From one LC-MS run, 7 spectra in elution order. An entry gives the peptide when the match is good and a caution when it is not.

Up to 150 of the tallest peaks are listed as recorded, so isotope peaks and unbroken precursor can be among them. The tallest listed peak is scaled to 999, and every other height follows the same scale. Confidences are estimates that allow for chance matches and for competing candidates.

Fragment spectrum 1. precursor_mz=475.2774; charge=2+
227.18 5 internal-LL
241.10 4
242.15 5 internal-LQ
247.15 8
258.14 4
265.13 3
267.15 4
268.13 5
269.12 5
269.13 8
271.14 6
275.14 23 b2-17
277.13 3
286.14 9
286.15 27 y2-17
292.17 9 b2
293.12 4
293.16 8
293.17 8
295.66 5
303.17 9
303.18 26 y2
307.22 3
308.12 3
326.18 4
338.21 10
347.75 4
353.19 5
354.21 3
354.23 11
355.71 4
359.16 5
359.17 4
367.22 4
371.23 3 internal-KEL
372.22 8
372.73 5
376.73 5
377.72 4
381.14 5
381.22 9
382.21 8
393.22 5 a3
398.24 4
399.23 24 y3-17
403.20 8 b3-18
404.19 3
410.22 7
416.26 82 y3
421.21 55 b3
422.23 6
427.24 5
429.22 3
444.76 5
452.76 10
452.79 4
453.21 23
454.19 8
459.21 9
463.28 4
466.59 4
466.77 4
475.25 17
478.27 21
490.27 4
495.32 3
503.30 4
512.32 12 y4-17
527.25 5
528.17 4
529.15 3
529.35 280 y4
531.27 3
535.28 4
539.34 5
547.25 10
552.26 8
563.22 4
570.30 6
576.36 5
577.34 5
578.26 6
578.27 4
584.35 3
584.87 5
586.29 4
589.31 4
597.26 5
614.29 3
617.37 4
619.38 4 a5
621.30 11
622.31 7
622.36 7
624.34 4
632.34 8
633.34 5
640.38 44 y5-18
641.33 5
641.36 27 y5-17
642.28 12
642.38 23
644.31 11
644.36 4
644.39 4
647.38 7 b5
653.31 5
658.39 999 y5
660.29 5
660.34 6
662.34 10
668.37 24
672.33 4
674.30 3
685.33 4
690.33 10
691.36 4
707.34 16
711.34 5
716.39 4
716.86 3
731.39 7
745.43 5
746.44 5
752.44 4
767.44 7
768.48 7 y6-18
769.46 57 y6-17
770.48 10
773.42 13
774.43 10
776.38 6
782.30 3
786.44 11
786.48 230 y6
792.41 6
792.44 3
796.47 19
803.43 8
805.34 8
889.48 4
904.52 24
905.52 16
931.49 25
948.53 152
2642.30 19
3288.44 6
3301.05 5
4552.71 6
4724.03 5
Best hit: YKELLQR, probability 98%

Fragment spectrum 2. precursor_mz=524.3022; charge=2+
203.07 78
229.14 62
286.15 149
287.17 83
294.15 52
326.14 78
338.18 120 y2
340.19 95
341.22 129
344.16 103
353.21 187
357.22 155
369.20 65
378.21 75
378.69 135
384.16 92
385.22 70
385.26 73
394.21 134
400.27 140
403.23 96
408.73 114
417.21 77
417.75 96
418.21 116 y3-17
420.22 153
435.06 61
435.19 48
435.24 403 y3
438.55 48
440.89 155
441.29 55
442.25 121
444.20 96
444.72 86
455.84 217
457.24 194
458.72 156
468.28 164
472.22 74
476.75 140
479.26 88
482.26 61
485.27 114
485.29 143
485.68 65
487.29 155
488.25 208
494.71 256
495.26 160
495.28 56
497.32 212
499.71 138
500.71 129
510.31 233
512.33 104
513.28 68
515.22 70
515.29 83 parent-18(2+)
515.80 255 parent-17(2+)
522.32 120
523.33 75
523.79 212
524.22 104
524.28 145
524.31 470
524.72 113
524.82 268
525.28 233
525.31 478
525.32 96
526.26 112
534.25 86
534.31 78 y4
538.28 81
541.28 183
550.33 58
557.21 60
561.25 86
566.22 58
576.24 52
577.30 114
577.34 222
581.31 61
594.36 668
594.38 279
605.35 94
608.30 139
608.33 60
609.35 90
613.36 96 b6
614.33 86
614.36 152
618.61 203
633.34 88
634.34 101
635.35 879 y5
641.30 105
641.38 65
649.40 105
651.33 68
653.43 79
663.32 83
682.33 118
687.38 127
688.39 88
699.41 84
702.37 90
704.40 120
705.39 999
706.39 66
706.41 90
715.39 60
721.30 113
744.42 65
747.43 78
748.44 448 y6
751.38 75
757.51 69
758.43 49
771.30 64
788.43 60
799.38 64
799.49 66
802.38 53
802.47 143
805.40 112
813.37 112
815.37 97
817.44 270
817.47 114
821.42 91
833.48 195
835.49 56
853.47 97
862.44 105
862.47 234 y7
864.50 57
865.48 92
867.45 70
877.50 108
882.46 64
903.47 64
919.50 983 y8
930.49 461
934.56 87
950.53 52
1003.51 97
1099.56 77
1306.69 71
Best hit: KGNLTVPYR, probability 85%

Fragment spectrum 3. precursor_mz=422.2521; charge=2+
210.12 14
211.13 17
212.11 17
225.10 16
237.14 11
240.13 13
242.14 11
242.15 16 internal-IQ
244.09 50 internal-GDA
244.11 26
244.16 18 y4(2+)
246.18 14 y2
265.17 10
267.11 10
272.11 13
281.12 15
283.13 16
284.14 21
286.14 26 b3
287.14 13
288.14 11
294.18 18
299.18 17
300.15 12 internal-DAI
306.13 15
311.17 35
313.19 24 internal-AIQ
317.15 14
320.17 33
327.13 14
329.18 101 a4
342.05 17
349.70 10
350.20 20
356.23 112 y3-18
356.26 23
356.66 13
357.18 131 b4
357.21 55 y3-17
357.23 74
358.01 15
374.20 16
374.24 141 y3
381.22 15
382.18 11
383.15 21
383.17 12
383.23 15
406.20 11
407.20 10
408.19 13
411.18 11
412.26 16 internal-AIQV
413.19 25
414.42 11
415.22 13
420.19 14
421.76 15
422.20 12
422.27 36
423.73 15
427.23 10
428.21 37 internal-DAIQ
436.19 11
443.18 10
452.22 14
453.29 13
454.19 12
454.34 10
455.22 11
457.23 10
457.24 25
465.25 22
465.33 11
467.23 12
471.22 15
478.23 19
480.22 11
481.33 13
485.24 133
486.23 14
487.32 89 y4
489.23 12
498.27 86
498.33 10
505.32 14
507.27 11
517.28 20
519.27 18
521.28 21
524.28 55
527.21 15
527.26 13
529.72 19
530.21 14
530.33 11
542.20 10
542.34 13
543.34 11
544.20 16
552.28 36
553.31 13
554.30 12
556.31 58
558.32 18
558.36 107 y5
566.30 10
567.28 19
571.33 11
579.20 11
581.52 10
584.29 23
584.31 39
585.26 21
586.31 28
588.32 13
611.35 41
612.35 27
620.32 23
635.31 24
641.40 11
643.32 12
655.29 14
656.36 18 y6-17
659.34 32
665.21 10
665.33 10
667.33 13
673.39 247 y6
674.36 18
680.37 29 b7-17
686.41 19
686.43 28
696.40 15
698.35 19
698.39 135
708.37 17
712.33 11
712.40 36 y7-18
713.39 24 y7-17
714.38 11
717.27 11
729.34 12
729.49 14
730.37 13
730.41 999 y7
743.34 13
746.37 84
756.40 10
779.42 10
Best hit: IGDAIQVK, probability 90%

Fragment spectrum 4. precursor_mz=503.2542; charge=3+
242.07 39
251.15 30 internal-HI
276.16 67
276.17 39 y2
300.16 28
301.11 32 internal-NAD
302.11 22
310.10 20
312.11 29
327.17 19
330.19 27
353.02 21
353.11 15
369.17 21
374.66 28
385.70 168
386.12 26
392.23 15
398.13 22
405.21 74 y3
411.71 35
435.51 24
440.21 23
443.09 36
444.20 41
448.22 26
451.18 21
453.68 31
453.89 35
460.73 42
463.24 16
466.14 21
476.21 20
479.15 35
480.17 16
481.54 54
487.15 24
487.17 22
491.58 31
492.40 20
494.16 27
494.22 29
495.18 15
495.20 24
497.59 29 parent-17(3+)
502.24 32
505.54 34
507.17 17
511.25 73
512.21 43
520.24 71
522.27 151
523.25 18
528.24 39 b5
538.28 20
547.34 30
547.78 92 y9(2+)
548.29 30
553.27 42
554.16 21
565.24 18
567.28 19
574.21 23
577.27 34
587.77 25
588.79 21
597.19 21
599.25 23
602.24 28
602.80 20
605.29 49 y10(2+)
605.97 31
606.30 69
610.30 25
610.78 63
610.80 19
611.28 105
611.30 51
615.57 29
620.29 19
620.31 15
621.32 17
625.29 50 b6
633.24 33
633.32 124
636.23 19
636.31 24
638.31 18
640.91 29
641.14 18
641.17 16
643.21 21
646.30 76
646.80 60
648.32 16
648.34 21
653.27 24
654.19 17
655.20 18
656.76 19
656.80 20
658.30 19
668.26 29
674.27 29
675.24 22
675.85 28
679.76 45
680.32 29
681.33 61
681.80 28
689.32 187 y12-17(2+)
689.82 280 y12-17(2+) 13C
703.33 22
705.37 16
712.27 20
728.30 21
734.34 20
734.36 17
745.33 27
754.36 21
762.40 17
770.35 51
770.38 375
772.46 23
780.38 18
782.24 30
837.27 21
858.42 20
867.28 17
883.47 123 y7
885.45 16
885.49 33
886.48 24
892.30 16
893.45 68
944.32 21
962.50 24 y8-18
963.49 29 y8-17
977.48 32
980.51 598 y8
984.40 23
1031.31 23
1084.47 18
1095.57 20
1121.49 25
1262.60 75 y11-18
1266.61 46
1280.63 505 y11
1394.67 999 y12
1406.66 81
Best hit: LNADNPVHIEETR, probability 35%; alternatively INADNPVHIEETR, probability 35%

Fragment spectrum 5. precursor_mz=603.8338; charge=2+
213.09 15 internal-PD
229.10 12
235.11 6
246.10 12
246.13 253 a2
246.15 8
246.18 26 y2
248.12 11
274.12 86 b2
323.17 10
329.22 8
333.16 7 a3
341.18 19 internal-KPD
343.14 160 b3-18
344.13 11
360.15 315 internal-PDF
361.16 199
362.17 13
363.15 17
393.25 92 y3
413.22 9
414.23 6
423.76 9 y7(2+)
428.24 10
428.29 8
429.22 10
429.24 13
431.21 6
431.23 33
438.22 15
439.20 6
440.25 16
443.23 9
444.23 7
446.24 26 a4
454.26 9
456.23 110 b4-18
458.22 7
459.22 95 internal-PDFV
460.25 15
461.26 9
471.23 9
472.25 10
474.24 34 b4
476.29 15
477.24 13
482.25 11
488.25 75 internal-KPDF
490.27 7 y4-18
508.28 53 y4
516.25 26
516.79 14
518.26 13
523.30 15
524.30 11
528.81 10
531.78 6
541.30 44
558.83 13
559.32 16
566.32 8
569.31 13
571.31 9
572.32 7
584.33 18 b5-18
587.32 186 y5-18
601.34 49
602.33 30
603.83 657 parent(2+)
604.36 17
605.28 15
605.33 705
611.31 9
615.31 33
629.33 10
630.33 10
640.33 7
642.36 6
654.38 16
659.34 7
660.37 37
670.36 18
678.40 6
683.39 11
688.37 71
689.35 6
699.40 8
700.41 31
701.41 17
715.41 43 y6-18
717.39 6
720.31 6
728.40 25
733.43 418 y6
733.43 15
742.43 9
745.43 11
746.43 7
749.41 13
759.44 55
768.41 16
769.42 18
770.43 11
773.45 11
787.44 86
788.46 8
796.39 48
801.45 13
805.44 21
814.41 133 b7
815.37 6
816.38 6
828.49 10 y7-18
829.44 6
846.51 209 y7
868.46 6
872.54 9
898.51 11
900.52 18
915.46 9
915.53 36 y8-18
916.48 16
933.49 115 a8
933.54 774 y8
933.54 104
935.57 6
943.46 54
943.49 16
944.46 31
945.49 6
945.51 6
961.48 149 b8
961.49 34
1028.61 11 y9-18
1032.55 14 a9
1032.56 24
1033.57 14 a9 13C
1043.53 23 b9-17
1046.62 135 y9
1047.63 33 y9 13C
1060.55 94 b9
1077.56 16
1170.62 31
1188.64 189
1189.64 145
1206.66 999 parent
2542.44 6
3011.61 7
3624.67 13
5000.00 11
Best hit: C(cam)ISLKPDFVK, probability 99%

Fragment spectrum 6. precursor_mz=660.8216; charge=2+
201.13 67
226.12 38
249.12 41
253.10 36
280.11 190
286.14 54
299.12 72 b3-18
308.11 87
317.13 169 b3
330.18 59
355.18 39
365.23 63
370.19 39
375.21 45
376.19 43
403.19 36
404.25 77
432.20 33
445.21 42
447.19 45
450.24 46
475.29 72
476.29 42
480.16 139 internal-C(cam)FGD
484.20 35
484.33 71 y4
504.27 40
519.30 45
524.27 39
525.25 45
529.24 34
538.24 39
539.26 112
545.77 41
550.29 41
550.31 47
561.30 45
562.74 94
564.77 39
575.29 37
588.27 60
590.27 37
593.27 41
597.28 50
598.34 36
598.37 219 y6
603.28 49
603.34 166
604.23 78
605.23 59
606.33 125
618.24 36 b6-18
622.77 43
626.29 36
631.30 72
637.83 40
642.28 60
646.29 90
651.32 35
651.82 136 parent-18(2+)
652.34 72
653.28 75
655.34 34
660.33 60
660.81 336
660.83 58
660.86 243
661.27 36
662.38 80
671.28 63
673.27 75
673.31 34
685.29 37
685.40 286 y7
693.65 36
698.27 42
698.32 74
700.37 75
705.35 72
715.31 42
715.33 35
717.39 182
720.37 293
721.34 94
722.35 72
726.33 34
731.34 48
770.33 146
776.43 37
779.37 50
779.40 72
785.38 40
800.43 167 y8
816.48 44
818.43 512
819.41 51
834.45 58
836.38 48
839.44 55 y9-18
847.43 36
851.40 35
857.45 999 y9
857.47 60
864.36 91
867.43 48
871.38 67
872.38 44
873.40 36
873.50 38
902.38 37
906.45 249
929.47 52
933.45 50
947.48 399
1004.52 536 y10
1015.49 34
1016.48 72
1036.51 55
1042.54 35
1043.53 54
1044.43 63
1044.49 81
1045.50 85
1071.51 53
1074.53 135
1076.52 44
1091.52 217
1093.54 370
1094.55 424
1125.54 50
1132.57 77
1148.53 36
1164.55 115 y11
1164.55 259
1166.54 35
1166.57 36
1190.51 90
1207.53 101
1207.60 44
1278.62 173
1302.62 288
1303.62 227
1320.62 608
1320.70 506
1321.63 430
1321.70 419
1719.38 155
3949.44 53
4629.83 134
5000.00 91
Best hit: GVC(cam)FGDSGGPLVR, probability 99%

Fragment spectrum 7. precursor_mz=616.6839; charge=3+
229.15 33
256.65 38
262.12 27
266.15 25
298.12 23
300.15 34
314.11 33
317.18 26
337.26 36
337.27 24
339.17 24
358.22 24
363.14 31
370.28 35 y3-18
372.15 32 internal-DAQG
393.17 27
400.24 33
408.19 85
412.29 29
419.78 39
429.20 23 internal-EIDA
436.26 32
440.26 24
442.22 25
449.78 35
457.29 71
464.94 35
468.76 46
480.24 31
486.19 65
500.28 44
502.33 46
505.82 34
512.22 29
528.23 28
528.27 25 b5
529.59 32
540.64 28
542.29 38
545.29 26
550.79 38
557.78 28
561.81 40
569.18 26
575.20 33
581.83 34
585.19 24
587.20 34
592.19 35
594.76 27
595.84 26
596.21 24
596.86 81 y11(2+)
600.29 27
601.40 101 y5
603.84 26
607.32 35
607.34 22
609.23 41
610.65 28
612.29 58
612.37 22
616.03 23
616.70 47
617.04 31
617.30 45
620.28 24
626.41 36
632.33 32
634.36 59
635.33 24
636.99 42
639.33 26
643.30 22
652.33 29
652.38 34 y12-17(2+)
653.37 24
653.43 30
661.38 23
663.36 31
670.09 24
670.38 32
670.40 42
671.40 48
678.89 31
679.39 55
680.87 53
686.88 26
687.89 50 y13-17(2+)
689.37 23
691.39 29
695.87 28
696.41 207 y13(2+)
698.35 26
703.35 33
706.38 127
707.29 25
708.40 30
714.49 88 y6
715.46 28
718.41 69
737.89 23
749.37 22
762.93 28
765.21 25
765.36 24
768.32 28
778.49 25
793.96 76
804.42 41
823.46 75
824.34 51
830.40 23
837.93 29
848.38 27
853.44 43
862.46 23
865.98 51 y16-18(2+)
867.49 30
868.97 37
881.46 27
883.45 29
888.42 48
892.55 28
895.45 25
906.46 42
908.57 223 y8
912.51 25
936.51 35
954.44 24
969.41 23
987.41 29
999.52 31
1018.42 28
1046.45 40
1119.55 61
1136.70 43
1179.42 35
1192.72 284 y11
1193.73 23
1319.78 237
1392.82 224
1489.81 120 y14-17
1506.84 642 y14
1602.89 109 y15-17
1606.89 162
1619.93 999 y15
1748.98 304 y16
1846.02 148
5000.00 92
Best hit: VEIDAQGNLGHIVNIKK, probability 98%

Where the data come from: organism=Adineta vaga. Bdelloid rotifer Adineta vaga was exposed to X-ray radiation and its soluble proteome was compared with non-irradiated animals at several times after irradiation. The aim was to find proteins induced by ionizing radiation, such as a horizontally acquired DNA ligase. Sample conditions: material: whole animal soluble protein extract. Proteins were proteolysed with trypsin. The peptides were measured on timsTOF Pro.